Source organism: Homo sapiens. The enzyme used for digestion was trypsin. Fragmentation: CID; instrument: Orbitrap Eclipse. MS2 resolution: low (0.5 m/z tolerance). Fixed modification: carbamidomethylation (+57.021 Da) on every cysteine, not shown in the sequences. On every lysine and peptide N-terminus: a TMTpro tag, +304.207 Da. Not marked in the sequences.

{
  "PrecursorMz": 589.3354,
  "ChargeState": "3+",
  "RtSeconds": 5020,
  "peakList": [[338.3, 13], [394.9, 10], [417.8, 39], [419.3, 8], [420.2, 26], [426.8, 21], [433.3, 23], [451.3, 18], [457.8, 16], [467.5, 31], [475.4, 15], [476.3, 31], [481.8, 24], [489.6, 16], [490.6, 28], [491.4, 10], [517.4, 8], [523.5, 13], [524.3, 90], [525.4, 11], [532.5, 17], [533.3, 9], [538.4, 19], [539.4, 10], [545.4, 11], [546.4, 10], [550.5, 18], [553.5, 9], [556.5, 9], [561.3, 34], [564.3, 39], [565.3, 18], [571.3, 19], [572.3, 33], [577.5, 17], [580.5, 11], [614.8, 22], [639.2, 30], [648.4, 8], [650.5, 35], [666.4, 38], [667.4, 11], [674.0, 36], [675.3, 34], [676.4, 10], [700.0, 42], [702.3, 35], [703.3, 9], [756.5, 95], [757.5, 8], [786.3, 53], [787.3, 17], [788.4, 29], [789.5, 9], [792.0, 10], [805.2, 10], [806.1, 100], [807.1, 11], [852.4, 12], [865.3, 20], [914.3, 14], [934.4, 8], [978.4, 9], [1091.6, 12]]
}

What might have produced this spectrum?
DPANYILHAVLVH (secure, 99%)

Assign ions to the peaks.
y4 467.5
y5 +A 538.4
y6 +H 675.3
y6²⁺ 338.3
y7 +L 788.4
y7²⁺ 394.9
y8²⁺ +I 451.3
y12²⁺ 674.0
b1 +D 420.2
b2 +P 517.4
b4 +AN 702.3
b5 +Y 865.3
b6 +I 978.4
b7 +L 1091.6
b8²⁺ +H 614.8
b9²⁺ +A 650.5
b10²⁺ +V 700.0
b11²⁺ +L 756.5
b12²⁺ +V 806.1
y6 iso1 676.4
b4 iso1 703.3
y7 iso1 789.5

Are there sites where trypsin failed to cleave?
The peptide contains none.

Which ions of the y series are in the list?
y4, y5, y6, y7, y8 and y12.

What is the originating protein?
Ubiquitin carboxyl-terminal hydrolase 7 (USP7, Q93009), residues 444 to 456.

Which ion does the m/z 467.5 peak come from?
m/z 467.5 is due to y4, that is, the last 4 residues (VLVH), charge 1+.